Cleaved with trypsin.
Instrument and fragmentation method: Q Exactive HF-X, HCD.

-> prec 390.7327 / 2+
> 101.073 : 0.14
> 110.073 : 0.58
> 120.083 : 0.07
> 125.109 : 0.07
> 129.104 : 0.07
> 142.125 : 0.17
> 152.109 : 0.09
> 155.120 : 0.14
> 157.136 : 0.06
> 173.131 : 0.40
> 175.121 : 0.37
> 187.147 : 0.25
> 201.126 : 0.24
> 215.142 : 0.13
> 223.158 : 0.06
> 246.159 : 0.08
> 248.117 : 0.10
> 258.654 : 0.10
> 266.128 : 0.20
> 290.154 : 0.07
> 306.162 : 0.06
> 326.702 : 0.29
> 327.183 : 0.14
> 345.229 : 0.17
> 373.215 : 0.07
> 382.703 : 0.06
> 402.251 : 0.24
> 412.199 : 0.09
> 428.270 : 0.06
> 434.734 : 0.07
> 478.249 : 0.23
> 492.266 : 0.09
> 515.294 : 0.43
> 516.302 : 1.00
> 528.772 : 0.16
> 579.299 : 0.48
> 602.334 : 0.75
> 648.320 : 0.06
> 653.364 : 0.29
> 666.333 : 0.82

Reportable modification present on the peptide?
No, none.

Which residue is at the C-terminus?
It is arginine (R).

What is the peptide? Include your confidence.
{"GAHIINR": "probable"}

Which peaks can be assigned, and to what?
y1 (175.121); y3 (402.251); y5^2+ (326.702); b3 (266.128); b3-18 (248.117); a2 (101.073); imm(H) (110.073)

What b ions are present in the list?
b3.